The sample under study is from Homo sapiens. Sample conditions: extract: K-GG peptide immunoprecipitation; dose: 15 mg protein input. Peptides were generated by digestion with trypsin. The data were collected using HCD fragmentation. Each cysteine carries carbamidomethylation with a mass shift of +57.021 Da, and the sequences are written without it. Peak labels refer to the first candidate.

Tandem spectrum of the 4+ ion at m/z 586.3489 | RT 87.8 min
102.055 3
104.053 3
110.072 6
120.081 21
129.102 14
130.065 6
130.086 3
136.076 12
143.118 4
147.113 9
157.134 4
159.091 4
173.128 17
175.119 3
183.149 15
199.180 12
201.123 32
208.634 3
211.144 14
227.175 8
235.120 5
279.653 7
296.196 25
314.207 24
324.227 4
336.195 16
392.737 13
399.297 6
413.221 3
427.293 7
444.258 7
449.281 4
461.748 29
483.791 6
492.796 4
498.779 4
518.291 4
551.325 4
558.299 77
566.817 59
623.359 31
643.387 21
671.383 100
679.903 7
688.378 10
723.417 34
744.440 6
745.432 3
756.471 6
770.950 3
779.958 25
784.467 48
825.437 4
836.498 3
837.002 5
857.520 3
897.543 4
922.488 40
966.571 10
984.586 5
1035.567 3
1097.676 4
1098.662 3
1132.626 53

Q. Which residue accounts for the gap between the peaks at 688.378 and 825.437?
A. The interval measures 137.059 and matches histidine (H), residue mass 137.059.

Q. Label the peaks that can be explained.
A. 147.113 [y1] | 688.378 [y6] | 825.437 [y7] | 413.221 [y7²⁺] | 922.488 [y8] | 461.748 [y8²⁺] | 1035.567 [y9] | 518.291 [y9²⁺] | 1132.626 [y10] | 566.817 [y10²⁺] | 623.359 [y11²⁺] | 679.903 [y12²⁺] | 723.417 [y13²⁺] | 779.958 [y14²⁺] | 836.498 [y15²⁺] | 444.258 [b4] | 558.299 [b5] | 279.653 [b5²⁺] | 671.383 [b6] | 336.195 [b6²⁺] | 784.467 [b7] | 392.737 [b7²⁺] | 449.281 [b8²⁺] | 984.586 [b9] | 492.796 [b9²⁺] | 1097.676 [b10] | 129.102 [y1-H2O] | 130.086 [y1-NH3] | 770.950 [y14-H2O²⁺] | 966.571 [b9-H2O] | 483.791 [b9-H2O²⁺] | 643.387 [a6] | 756.471 [a7] | 173.128 [int(SI-CO)] | 183.149 [int(LP-CO)] | 199.180 [int(IL-CO)] | 201.123 [int(SI)] | 211.144 [int(LP)] | 227.175 [int(IL)] | 235.120 [int(PH)] | 296.196 [int(LLS-H2O)] | 314.207 [int(LLS)] | 324.227 [int(LLP)] | 427.293 [int(ILLS)] | 110.072 [H immonium] | 120.081 [F immonium] | 837.002 [y15²⁺ iso1]

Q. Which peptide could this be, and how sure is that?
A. RSSINILLSLLPLPHHFGTVK
Confidence: almost certain, 99%

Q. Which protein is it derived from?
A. Ral GTPase-activating protein subunit beta (RALGAPB, Q86X10), residues 612 to 632.

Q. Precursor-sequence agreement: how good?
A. Calc. m/z 586.3481, error +1.3 ppm.

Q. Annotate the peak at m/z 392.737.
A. That's b7²⁺ at m/z 392.737, in other words the first 7 residues (RSSINIL), charge 2+.